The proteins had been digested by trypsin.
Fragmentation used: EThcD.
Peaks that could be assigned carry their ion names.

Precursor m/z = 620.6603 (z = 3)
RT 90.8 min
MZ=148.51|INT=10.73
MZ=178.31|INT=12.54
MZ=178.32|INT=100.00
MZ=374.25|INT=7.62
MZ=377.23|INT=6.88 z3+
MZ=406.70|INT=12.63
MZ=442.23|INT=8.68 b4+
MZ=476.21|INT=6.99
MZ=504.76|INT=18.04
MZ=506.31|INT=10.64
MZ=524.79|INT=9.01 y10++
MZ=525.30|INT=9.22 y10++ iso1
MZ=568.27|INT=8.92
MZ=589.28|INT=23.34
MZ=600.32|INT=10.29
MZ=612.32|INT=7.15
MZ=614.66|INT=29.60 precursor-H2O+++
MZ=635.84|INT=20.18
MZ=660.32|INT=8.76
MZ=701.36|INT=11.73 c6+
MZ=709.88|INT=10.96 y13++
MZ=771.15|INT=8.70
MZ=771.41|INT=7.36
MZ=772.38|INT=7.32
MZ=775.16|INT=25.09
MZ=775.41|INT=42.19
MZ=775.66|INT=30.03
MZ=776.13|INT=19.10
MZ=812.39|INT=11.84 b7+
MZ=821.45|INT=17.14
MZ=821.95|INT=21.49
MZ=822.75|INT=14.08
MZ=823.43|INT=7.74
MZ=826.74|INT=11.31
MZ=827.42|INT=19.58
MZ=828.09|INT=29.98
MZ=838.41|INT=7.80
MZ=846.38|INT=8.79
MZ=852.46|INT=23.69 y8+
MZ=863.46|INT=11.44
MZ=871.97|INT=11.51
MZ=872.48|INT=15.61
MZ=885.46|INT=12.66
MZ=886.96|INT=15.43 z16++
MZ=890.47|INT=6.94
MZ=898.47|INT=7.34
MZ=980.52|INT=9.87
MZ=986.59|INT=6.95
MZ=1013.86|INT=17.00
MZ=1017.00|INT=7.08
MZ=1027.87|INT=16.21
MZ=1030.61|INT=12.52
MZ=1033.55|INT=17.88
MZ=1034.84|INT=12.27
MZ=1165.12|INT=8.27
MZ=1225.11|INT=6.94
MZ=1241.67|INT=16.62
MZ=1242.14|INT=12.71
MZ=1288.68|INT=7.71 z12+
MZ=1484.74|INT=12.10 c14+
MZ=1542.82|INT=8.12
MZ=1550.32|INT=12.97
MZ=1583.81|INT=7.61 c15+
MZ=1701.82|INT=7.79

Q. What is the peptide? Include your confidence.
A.
#1 AEQINQQPVGTGPFVFK, probability 99%

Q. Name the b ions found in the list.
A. b4 and b7.